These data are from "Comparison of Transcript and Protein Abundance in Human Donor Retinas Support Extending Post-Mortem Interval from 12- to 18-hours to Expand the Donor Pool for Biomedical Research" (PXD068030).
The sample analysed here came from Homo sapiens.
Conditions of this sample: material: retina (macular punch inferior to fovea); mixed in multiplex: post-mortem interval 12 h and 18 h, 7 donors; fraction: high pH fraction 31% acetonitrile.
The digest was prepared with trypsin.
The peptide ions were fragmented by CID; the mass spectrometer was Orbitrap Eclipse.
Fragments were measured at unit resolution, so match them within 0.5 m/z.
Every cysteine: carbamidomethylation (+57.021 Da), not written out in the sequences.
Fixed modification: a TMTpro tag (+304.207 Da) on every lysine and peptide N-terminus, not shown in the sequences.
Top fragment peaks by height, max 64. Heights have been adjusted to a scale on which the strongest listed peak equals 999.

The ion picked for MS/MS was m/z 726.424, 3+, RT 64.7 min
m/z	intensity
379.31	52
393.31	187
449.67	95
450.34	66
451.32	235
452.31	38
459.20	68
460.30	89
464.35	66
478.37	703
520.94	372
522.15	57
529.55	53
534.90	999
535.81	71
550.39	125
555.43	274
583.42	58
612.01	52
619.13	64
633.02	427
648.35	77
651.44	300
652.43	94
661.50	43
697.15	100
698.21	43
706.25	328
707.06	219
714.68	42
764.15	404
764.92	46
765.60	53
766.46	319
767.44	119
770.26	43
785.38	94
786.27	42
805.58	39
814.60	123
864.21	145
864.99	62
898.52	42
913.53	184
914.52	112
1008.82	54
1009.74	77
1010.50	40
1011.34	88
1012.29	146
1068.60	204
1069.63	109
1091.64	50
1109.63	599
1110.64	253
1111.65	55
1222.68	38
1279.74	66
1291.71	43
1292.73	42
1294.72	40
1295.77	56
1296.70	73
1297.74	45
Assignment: GGQTHLGLPVFN[+0.9840]TVK
Match confidence: confident, 99%
Could also be: none found
Mods: deamidation on N12; Elemental formula: C87[13C]14H163N21[15N]4O27; Theoretical neutral mass: 2176.2501 Da; Cleavages seen: 11 of 14; Order not fixed by the main ion series: G1-T4
Peak identities: 393.31 = b5++, 449.67 = b6++, 451.32 = y1, 452.31 = y1 isotope, 478.37 = b7++, 534.90 = b8++, 550.39 = y2, 555.43 = y7++, 583.42 = b9++, 612.01 = y8++, 633.02 = b10++, 648.35 = b4, 651.44 = y3, 652.43 = y3 isotope, 697.15 = y10++, 706.25 = b11++, 764.15 = b12++, 765.60 = y11++, 766.46 = y4, 785.38 = b5, 786.27 = b5 isotope, 814.60 = b13++, 864.21 = b14++, 898.52 = b6, 913.53 = y5, 914.52 = y5 isotope, 1068.60 = b8, 1069.63 = b8 isotope, 1091.64 = y7-H2O, 1109.63 = y7, 1110.64 = y7 isotope, 1222.68 = y8, 1279.74 = y9